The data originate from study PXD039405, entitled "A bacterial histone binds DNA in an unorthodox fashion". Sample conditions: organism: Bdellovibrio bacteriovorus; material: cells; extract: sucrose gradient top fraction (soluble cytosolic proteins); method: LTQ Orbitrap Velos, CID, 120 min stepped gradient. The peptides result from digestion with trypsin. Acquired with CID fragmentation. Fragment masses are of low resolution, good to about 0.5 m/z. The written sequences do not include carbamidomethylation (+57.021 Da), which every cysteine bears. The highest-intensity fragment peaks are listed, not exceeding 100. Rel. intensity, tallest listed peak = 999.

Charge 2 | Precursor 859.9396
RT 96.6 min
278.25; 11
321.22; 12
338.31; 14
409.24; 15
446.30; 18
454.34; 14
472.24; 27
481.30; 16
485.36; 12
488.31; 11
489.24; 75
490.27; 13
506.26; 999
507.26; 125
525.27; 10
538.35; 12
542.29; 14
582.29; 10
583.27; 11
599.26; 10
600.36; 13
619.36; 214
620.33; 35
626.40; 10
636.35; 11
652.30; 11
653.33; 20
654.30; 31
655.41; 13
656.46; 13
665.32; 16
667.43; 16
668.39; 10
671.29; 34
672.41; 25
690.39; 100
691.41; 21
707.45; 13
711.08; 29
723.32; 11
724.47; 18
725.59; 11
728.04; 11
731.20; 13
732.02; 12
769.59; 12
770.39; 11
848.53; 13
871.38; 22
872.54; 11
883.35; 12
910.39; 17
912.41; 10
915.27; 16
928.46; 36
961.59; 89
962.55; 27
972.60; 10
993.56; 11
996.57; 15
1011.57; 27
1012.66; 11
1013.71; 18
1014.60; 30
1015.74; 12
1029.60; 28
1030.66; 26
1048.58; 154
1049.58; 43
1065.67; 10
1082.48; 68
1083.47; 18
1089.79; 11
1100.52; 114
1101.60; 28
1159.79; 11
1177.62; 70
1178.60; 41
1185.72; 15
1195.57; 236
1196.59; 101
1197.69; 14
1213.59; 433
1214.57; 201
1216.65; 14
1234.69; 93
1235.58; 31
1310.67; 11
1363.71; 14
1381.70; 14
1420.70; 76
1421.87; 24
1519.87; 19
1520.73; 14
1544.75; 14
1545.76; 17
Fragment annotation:
472.24 y9-H2O^2
489.24 y4-NH3
490.27 y4-NH3 iso1
506.26 y4
507.26 y4 iso1
619.36 y5
620.33 y5 iso1
653.33 b7-H2O
654.30 b7-NH3
655.41 b7-NH3 iso1
671.29 b7
690.39 y6
691.41 y6 iso1
711.08 y14^2
871.38 b9
872.54 b9 iso1
928.46 b10
961.59 y9
962.55 y9 iso1
1011.57 b11-H2O
1012.66 b11-H2O iso1
1029.60 b11
1048.58 y10
1049.58 y10 iso1
1082.48 b12-H2O
1100.52 b12
1101.60 b12 iso1
1177.62 y11
1178.60 y11 iso1
1195.57 b13-H2O
1213.59 b13
1214.57 b13 iso1
1234.69 y12
1235.58 y12 iso1
1420.70 y14
1421.87 y14 iso1
Peptide: AQVGEGESIGTAIPAYR (confidence 0.99)
Modifications: none | Bond coverage: 10 of 16 | Organism: Bdellovibrio bacteriovorus | Observed mass: 1717.865 Da | Order taken from the database: A1-V3, G4-E5, P14-R17